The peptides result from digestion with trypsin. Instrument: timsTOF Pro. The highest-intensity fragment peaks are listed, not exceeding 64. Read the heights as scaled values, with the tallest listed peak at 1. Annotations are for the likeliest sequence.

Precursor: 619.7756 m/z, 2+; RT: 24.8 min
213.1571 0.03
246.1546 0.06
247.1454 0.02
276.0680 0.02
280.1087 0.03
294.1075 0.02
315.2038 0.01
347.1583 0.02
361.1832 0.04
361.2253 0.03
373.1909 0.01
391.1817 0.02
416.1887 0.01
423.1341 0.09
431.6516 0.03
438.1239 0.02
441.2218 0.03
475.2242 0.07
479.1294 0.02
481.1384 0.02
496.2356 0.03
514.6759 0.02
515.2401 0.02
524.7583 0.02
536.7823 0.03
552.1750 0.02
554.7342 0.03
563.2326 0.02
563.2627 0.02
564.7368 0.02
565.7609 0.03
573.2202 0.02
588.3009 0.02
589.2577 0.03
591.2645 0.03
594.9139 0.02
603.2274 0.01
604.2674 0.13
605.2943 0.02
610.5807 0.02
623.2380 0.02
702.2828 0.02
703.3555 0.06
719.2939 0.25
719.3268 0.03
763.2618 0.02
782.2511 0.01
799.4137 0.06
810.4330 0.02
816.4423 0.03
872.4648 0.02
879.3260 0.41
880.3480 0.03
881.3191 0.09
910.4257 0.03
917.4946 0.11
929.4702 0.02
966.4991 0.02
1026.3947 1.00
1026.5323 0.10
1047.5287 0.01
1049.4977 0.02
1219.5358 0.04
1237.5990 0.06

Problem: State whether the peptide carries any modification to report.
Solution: Yes. Reportable: carbamidomethylation on C4.

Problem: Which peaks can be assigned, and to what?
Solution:
  246.1546 y2+
  361.1832 y3+
  475.2242 y5+
  604.2674 y6+
  719.2939 y7+
  879.3260 y8+
  1026.3947 y9+
  563.2326 y10++
  213.1571 b2+
  431.6516 y8-NH3++
  247.1454 internal VF
  423.1341 internal FC(+57.02)D
  552.1750 internal FC(+57.02)DE

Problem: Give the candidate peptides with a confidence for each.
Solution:
1. LVFC(+57.02)DEGGDAR, very strong

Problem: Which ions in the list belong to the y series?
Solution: y2, y3, y5, y6, y7, y8, y9 and y10.

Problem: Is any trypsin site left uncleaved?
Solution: Zero missed sites.

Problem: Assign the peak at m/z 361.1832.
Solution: You are looking at y3+ at m/z 361.1832, which corresponds to the last 3 residues (DAR), charge 1+.